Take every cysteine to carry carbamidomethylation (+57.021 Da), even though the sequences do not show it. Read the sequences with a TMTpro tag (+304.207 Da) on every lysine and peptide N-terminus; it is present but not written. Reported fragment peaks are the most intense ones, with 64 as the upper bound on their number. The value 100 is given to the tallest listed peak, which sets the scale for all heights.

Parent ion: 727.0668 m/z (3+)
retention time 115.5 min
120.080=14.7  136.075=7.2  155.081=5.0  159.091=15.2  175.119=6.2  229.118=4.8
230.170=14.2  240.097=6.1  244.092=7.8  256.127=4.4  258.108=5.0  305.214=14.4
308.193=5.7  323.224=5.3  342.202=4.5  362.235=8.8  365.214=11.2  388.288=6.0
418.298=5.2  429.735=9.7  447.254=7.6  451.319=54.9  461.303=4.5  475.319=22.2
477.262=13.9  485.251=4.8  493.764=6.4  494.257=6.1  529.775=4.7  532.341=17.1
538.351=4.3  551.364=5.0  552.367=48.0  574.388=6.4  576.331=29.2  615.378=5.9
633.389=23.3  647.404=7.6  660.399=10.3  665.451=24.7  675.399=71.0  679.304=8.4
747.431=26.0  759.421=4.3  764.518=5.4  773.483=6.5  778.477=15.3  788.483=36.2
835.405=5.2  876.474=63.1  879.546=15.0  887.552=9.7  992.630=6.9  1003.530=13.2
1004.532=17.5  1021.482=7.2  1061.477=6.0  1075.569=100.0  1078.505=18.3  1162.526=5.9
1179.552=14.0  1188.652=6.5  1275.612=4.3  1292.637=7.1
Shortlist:
#1 GDVVIVLTGWRPGSGFTN - 99%
Precursor error: +1.3 ppm; Share of listed intensity explained: 32%; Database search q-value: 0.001; From protein: Pyruvate kinase PKM (Pkm, P52480); Precursor neutral mass: 2178.179 Da; Specificity: one end was not made by the enzyme; Order not shown by the fragments: P12-N18
Peaks accounted for:
120.080: immonium F
159.091: immonium W
305.214: cleaved tag
362.235: b1
477.262: b2
576.331: b3
647.404: a4
675.399: b4
679.304: y7
788.483: b5
835.405: y8
887.552: b6
1021.482: y9
1061.477: y10-NH3
1078.505: y10
1162.526: y11-NH3
1179.552: y11
1275.612: y12-NH3
1292.637: y12

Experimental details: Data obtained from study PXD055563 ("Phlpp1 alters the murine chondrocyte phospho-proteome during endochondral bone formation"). The sample comes from Mus musculus. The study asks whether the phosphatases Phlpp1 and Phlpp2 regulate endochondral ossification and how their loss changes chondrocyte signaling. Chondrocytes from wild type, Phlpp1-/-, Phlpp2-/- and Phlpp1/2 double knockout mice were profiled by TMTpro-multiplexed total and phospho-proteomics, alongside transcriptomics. The sample: material: chondrocytes; extract: total protein (unenriched); fraction: 08. The peptides come from proteins digested with trypsin. Tandem mass spectra were obtained on Orbitrap Fusion Lumos.